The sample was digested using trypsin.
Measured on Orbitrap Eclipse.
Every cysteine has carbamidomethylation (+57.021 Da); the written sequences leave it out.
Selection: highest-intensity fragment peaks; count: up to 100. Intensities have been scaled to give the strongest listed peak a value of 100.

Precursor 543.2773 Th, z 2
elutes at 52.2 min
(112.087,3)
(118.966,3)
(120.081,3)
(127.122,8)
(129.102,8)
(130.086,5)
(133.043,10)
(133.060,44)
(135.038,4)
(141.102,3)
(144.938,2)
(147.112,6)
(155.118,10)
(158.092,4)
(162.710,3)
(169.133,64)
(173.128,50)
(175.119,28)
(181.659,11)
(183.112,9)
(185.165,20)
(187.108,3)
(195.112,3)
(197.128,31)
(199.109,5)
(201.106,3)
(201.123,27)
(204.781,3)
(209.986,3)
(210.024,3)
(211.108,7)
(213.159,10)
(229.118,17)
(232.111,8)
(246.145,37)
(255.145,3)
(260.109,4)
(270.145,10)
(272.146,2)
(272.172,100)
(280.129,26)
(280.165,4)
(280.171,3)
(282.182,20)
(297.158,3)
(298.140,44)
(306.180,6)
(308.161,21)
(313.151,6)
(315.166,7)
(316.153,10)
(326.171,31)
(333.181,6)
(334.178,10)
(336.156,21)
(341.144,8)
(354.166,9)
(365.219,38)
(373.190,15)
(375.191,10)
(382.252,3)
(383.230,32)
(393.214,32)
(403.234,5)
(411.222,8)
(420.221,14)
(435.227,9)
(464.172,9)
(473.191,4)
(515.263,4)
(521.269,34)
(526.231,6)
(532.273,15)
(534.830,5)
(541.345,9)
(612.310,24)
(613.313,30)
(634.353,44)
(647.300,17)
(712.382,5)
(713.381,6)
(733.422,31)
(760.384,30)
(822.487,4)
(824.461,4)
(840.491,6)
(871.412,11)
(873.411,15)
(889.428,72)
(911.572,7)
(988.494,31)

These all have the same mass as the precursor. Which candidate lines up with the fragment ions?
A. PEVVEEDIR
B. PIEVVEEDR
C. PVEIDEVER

Answer: C (PVEIDEVER). The matched b and y ions number 6 for A, 3 for B and 9 for C.

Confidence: 99%
Peaks accounted for: Imm-R-NH3 at 112.087, y1-NH3 at 158.092, a2 at 169.133, y1 at 175.119, b2 at 197.128, b3-H2O at 308.161, b3 at 326.171, y3 at 403.234, int(DEVE) at 473.191, y4 at 532.273, y5 at 647.300, y6 at 760.384, y7-H2O at 871.412, y7 at 889.428, y8 at 988.494